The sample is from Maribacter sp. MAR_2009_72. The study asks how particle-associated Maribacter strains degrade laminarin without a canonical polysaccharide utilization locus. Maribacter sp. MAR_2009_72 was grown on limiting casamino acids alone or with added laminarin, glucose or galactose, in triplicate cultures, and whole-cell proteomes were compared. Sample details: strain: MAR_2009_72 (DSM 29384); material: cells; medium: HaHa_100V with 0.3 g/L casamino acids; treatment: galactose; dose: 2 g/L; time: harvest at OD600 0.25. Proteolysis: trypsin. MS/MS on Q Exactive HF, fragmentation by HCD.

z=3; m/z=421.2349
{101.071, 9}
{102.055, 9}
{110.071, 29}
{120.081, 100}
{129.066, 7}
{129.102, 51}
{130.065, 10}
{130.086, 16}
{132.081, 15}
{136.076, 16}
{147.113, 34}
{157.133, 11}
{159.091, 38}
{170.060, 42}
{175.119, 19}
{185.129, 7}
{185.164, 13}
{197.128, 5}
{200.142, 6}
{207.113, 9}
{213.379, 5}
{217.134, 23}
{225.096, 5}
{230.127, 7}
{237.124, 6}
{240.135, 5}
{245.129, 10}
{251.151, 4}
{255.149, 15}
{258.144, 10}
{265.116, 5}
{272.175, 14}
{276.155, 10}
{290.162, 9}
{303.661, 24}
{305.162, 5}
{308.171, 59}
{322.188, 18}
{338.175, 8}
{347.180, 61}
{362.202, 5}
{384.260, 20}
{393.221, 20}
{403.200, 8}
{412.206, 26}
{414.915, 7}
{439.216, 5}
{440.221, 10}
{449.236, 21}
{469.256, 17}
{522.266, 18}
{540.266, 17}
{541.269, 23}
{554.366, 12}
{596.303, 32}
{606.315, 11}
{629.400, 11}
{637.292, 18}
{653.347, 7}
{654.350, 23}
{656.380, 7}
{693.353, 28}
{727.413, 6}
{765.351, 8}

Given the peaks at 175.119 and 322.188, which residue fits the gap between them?
Gap: 147.069 | Match: phenylalanine (F) | Residue mass: 147.068

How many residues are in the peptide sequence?
Residue count: 12.

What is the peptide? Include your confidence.
KALAIGADEAFR
P(correct): 0.99

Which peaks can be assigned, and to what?
120.081 = immonium F; 393.221 = y3; 384.260 = b4; 175.119 = y1; 522.266 = y4; 637.292 = y5; 322.188 = y2; 554.366 = b6; 102.055 = immonium E; 765.351 = y7; 362.202 = b8-17^2; 305.162 = y2-17

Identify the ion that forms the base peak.
m/z 120.081 is identified as immonium F, representing the immonium ion of phenylalanine.

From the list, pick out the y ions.
y1, y2, y3, y4, y5 and y7.

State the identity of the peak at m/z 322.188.
The peak at m/z 322.188 is y2: the last 2 residues (FR), charge 1+.